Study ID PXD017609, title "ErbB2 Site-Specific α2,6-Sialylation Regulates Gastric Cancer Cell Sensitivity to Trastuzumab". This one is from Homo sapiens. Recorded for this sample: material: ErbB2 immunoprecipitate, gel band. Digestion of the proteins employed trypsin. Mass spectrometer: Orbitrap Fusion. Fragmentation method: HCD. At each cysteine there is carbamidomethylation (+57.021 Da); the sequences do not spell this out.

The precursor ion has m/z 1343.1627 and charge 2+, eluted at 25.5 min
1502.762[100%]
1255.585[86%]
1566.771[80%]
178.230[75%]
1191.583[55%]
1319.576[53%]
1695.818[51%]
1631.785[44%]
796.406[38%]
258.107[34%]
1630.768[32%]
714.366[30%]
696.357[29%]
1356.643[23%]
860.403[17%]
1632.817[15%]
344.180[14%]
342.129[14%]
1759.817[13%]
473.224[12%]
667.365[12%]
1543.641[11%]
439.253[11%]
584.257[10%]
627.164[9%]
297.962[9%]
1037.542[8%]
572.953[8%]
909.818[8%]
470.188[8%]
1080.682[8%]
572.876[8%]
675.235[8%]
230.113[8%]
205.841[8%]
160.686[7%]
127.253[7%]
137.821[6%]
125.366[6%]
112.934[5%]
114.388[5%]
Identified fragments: 696.36 is b6-H2O, 714.37 is b6, 796.41 is y7-CH4SO, 860.40 is y7, 1037.54 is b9-H2O, 1255.59 is y12-CH4SO, 1319.58 is y12, 1566.77 is y15-CH4SO, 1630.77 is y15, 1695.82 is y16-CH4SO, 1759.82 is y16
Suggested sequence: LLQETELVEPLTPSGAM(+15.99)PNQAQM(+15.99)R, 0.40; other, 0.60
Measured neutral mass: 2684.311 Da